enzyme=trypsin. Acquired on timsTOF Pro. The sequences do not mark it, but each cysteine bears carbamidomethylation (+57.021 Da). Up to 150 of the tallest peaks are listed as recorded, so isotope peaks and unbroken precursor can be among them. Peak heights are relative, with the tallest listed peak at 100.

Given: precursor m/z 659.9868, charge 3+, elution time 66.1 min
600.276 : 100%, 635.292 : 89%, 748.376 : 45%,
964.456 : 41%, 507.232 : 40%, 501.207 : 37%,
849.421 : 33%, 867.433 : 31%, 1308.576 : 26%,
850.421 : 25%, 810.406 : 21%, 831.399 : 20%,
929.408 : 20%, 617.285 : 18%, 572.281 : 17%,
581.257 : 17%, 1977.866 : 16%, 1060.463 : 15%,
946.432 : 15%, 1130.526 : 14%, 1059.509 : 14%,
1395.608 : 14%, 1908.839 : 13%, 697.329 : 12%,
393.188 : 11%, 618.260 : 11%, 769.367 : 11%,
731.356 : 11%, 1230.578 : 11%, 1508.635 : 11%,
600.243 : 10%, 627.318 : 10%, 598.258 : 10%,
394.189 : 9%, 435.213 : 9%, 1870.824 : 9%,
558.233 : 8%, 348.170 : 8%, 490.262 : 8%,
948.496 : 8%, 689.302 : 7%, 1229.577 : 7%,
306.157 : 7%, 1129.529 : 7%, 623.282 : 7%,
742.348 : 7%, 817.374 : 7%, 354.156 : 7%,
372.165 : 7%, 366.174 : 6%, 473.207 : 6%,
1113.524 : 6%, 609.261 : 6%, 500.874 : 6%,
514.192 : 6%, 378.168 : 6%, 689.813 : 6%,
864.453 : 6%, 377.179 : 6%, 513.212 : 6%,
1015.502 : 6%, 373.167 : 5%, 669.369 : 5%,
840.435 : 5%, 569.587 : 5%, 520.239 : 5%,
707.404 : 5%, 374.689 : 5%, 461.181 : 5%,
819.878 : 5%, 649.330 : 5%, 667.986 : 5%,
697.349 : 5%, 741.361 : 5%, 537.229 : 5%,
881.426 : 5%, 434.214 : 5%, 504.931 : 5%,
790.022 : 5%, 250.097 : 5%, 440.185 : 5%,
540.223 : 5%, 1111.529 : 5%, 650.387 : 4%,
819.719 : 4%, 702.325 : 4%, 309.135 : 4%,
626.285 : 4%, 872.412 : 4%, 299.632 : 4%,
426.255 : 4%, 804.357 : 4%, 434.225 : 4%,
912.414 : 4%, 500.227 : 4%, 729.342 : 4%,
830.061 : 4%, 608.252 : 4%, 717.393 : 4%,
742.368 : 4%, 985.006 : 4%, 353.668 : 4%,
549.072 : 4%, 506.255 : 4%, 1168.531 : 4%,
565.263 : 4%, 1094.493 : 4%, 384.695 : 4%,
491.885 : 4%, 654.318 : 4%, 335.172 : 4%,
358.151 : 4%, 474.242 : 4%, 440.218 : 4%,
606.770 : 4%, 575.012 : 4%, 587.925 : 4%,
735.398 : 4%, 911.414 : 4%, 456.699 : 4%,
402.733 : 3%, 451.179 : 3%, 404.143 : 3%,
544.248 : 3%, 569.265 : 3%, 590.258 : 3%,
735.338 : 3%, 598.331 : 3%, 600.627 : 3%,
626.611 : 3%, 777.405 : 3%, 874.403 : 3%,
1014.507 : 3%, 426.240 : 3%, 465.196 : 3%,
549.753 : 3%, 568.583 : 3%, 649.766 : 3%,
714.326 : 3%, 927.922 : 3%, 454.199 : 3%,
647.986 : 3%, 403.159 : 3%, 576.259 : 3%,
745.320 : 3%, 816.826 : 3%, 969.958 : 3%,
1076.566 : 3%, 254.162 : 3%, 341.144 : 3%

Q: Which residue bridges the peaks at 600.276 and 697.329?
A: A gap of 97.053 fits proline (P), residue mass 97.053.

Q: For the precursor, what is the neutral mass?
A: 1976.939 Da, from (m/z − 1.00728) × 3.

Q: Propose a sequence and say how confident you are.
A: AYHEVPLGFDTLQNSMR
Match confidence: firm

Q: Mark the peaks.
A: y2 (306.16); b3-H2O (354.16); y6-NH3^2 (366.17); b3 (372.17); y6^2 (374.69); y3 (393.19); b8^2 (434.23); int. QNSM (461.18); b4 (501.21); y4 (507.23); b10^2 (565.26); a5 (572.28); y10-NH3^2 (576.26); b5 (600.28); y5-H2O (617.29); y5-NH3 (618.26); y5 (635.29); parent-NH3^3 (654.32); b6 (697.33); y6-NH3 (731.36); y6 (748.38); b7 (810.41); y7 (849.42); y7 isotope (850.42); b8 (867.43); y8-H2O (946.43); y8 (964.46); b9 (1014.51); y9-NH3 (1094.49); y9 (1111.53); b10 (1129.53); y10 (1168.53); b11 (1230.58)

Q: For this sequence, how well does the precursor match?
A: Calc. m/z 659.9878, error -1.5 ppm.

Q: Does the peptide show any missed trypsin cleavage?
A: Zero missed sites.

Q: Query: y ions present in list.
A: y2, y3, y4, y5, y6, y7, y8, y9 and y10.

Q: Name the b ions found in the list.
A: b3, b4, b5, b6, b7, b8, b9, b10 and b11.